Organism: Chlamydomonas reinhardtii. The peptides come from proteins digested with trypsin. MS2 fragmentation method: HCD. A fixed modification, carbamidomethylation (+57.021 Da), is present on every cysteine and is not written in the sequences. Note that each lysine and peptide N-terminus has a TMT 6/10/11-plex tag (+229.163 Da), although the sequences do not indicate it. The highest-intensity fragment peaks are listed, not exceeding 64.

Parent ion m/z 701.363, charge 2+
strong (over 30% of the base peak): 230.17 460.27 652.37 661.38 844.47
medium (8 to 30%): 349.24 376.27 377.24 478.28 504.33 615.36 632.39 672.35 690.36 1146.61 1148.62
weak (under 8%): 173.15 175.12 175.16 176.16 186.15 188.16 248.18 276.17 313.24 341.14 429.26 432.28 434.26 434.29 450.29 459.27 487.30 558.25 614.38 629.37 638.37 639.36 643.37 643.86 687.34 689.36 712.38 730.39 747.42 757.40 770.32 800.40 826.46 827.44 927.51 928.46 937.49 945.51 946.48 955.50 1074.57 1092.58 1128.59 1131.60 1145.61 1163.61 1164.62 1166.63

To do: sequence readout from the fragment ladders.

In neutral form, the 2+ precursor at m/z 701.363 has a mass of 1400.711 Da.

y ions read from the C-terminal end; the starting point is water plus a proton (19.018):
y1 376.27: +357.25 = K(+229.16)
y2 504.33: +128.06 = Q
y3 632.39: +128.06 = Q
y4 747.42: +115.03 = D
y5 844.47: +97.05 = P
From: last y ion; to: whole peptide (MH+); difference: 557.25 = an unread stretch

b-ion series, N-terminus onward, starting at 1.007 (a proton):
b1 377.24: +376.23 = F with the terminal +229.16
b2 558.25: +181.01 = T(+79.97)
b4 770.32: +212.07 = perhaps D + P (order unknown)
Last b -> MH+ - H2O (whole peptide): 613.39 = an unread stretch

Match: FT(ph)PDQQK, calculated mass 1400.711 Da.

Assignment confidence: very high, 99%
Annotation:
- 376.27: y1
- 504.33: y2
- 632.39: y3
- 747.42: y4
- 844.47: y5
- 377.24: b1
- 558.25: b2
- 770.32: b4
- 487.30: y2-NH3
- 614.38: y3-H2O
- 615.36: y3-NH3
- 730.39: y4-NH3
- 826.46: y5-H2O
- 827.44: y5-NH3
- 927.51: y6-H3PO4
- 460.27: b2-H3PO4
- 672.35: b4-H3PO4
- 800.40: b5-H3PO4
- 928.46: b6-H3PO4
- 349.24: a1
- 652.37: parent-H3PO4^2
- 341.14: int PDQ
- 230.17: tag ion